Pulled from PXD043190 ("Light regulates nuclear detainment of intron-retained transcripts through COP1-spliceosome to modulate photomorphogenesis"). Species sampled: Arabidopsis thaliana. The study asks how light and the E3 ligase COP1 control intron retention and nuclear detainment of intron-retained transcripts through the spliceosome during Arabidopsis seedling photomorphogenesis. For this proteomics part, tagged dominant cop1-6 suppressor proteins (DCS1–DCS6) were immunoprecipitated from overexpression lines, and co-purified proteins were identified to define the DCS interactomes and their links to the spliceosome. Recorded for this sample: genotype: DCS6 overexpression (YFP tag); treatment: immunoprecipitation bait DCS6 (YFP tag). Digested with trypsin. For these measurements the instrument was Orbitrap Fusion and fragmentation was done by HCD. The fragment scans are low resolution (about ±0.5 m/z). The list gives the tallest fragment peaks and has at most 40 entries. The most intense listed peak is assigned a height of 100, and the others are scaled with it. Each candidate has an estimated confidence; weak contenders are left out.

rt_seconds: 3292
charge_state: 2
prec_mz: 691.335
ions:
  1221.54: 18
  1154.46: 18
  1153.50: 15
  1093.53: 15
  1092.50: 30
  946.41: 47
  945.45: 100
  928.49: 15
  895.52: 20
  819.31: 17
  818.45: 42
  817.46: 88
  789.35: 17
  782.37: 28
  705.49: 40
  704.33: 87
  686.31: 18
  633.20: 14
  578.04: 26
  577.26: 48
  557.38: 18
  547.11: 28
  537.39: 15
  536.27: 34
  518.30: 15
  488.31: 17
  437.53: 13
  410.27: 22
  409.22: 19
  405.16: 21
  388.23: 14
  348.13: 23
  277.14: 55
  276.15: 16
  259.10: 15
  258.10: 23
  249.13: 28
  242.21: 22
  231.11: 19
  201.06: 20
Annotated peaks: {"b(2) +KE": 258.10, "b(4) +DY": 536.27, "b(5) +P": 633.20, "b(6) +A": 704.33, "b(7) +I": 817.46, "b(7)^2": 409.22, "b(8) +Q": 945.45, "b(9) +F": 1092.50, "b(10) +E": 1221.54, "b(4)-H2O": 518.30, "b(6)-H2O": 686.31, "b(8)-NH3": 928.49, "b(4) M+1": 537.39, "b(6) M+1": 705.49, "b(7) M+1": 818.45, "b(8) M+1": 946.41, "b(9) M+1": 1093.53}
Call: KEDYPAIQFEAA (very high)
Modified residues: none; Monoisotopic mass: 1380.6561 Da; Cleavages seen: 8 of 11; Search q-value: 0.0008; Cleavage: one end was not made by the enzyme